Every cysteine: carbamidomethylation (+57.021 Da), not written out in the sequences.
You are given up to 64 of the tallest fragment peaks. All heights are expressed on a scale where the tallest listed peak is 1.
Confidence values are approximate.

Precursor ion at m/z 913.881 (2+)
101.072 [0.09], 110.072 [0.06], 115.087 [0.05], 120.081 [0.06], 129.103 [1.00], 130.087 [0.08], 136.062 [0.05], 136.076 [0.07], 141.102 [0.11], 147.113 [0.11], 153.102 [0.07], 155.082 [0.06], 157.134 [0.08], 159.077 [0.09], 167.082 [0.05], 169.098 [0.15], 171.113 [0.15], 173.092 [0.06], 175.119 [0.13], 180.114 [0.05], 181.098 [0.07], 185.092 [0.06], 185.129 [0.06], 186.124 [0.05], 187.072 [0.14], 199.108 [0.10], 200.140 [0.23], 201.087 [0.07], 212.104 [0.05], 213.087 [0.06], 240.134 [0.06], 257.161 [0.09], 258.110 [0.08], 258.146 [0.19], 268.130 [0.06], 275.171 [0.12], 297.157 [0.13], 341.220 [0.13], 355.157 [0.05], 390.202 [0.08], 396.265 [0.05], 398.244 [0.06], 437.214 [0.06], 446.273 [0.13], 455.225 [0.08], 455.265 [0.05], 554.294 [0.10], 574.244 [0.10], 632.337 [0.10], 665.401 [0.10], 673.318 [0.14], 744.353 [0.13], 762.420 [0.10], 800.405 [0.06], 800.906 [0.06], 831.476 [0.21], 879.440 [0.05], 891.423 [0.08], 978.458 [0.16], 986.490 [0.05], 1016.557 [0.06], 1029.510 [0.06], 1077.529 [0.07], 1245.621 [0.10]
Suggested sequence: DAAKS(+79.97)VVSFAVS(+79.97)DDQK
Confidence: 99%
PTMs: phosphorylation on S5 and phosphorylation on S12
Theoretical neutral mass: 1825.7536 Da
Neutral mass: 1825.747 Da
Residues the ladder does not order: D1-A2, K4-D13
Peak annotations:
147.113	y1 +K
275.171	y2 +Q
390.202	y3 +D
187.072	b2 +DA
258.110	b3 +A
129.103	y1-H2O
130.087	y1-NH3
257.161	y2-H2O
258.146	y2-NH3
574.244	y5-H3PO4
673.318	y6-H3PO4
744.353	y7-H3PO4
891.423	y8-H3PO4
978.458	y9-H3PO4
1077.529	y10-H3PO4
455.225	b5-H3PO4
554.294	b6-H3PO4
159.077	a2
101.072	imm. Q
120.081	imm. F

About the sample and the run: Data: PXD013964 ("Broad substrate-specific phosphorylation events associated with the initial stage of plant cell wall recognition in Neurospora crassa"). Species sampled: Neurospora crassa. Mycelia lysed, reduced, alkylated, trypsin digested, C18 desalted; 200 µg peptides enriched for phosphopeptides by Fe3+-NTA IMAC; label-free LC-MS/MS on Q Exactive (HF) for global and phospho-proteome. Recorded for this sample: strain: FGSC 2489; genotype: wild type; medium: Vogel's salts, pre-grown on 2% sucrose; treatment: no carbon; time: 1 hour; extract: IMAC phosphopeptide enrichment.